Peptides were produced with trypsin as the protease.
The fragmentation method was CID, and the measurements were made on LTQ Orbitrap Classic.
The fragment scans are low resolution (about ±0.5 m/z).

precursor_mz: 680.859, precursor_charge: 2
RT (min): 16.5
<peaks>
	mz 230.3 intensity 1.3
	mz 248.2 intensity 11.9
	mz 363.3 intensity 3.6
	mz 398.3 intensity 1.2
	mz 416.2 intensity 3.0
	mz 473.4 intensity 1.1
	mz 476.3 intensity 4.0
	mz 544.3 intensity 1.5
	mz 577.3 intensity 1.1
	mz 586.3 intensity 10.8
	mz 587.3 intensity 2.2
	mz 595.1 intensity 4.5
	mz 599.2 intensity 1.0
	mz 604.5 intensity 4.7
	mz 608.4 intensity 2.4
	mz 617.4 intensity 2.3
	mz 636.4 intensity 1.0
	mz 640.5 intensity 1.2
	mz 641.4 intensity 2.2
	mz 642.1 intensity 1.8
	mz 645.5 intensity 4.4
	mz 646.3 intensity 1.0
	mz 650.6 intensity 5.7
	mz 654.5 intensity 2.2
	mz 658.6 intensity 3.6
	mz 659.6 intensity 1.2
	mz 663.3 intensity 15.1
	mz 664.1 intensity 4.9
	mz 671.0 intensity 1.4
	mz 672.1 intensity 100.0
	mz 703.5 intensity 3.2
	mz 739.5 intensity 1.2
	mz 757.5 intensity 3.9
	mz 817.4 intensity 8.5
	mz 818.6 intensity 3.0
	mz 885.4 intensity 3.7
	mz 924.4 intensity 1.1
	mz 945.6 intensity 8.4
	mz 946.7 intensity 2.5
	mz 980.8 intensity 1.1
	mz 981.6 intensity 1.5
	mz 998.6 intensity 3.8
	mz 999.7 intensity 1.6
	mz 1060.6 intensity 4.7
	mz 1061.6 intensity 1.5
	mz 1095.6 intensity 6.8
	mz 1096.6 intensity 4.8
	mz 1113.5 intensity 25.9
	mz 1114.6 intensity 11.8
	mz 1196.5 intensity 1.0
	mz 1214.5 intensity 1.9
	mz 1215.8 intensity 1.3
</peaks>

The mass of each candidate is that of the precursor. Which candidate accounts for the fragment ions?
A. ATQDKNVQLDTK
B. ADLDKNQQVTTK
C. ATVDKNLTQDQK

Best fit: A

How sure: 0.99
Annotation:
| m/z | ion |
|---|---|
| 248.2 | y2 |
| 363.3 | y3 |
| 398.3 | b4-18 |
| 416.2 | b4 |
| 476.3 | y4 |
| 595.1 | y10(2+) |
| 604.5 | y5 |
| 641.4 | b6-17 |
| 645.5 | y11(2+) |
| 672.1 | precursor-18(2+) |
| 703.5 | y6 |
| 739.5 | b7-18 |
| 757.5 | b7 |
| 817.4 | y7 |
| 818.6 | y7 13C |
| 885.4 | b8 |
| 945.6 | y8 |
| 946.7 | y8 13C |
| 998.6 | b9 |
| 999.7 | b9 13C |
| 1060.6 | y9 |
| 1061.6 | y9 13C |
| 1095.6 | b10-18 |
| 1113.5 | b10 |
| 1114.6 | b10 13C |